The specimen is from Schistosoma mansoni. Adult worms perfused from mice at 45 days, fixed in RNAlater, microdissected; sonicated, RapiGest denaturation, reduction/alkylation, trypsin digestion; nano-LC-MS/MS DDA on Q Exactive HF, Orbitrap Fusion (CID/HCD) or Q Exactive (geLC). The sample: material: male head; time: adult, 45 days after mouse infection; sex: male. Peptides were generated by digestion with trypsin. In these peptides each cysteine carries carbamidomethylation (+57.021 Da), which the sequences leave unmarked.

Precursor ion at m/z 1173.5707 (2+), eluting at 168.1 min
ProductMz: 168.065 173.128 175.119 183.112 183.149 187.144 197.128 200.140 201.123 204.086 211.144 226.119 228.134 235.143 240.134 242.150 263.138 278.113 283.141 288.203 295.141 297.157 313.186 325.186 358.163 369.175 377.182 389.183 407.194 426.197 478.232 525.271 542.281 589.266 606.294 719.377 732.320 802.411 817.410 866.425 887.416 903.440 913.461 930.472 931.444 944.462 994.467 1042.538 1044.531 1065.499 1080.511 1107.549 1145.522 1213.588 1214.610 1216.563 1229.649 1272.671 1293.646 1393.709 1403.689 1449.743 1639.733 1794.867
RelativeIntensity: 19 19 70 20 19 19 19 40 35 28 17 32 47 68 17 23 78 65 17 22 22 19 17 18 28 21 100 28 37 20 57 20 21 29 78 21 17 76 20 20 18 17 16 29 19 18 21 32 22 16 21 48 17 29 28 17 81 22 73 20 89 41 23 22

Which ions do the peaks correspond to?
{"407.19": "y3", "478.23": "y4", "606.29": "y5", "719.38": "y6", "866.43": "y7", "994.47": "y8", "1107.55": "y9", "1293.65": "y11", "263.14": "b2", "377.18": "b3", "389.18": "y3-H2O", "589.27": "y5-NH3", "802.41": "y7-CH4SO", "930.47": "y8-CH4SO", "1229.65": "y11-CH4SO", "1449.74": "y13-CH4SO", "235.14": "a2", "313.19": "IQA internal"}

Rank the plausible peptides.
VYNLGTGQGYSVLQM(+15.99)IQAMEK
Posterior probability: 99%

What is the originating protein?
UDP-glucose 4-epimerase (G4VEM1), residues 264 to 284.

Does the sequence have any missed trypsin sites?
No site was missed.

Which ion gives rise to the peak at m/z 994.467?
The signal at m/z 994.467 corresponds to y8, namely the last 8 residues (QMIQAMEK), charge 1+.